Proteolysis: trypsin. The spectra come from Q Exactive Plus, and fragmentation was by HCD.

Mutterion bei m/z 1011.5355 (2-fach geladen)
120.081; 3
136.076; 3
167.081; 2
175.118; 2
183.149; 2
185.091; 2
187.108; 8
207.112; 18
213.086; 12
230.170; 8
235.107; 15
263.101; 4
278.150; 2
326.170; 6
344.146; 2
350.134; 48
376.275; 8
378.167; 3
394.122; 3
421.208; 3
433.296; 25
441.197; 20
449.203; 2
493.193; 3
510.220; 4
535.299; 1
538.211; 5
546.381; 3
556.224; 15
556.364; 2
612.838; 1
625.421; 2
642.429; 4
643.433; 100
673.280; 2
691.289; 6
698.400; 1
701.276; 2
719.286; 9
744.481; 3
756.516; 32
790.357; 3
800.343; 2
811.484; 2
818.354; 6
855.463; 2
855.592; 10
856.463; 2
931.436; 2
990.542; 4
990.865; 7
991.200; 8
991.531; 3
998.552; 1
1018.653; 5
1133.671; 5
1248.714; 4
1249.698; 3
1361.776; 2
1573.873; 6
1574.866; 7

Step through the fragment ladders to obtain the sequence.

The precursor at m/z 1011.5355, charge 2+, has a neutral mass of 2021.056 Da.

y-ion ladder, read starting at the C-terminus, from H2O plus a proton (19.018):
y1 376.275: +357.257 = K(+229.16)
y2 433.296: +57.021 = G
y3 546.381: +113.085 = L/I
y4 643.433: +97.052 = P
y5 756.516: +113.083 = L/I
y6 855.592: +99.076 = V
y7 1018.653: +163.061 = Y
y8 1133.671: +115.018 = D
y10 1361.776: +228.105 = a gap that may be D + L/I, or E + V, or M + P, or N + N (this step gives no order)
y12 1573.873: +212.097 = a gap that may be D + P (this step gives no order)
From the last y ion to the whole peptide (MH+): 448.19 = an unassigned stretch

b ladder (N-terminus first), start = proton (1.007):
b2 235.107: +234.100 = a gap that may be A + Y, or F + S, or H + P (this step gives no order)
b3 350.134: +115.027 = D
b4 449.203: +99.069 = V

That gives [gap 234.100]DV[gap 212.097][gap 228.105]DYVLPLGK[TMT6plex]; these steps do not settle the rest. Any L could be I.

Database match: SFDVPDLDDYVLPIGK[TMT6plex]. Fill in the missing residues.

- SF: calculated 234.100, observed 234.100
- PD: calculated 212.080, observed 212.097
- LD: calculated 228.111, observed 228.105
Calculated mass 2021.056 Da; observed 2021.056 Da.

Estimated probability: 0.99
Interpreted peaks:
mz,ion
120.081,Imm-F
136.076,Imm-Y
185.091,internal PD-CO
207.112,a2
213.086,internal PD
230.170,tag ion
235.107,b2
263.101,internal FD
326.170,internal PDL
344.146,internal DLD
350.134,b3
376.275,y1
378.167,internal DYV
394.122,internal DDY
421.208,a4
433.296,y2
441.197,internal PDLD
449.203,b4
493.193,internal DDYV
546.381,y3
556.224,internal PDLDD
625.421,y4-H2O
643.433,y4
719.286,internal PDLDDY
756.516,y5
855.592,y6
1018.653,y7
1133.671,y8
1361.776,y10
1573.873,y12
1574.866,y12 13C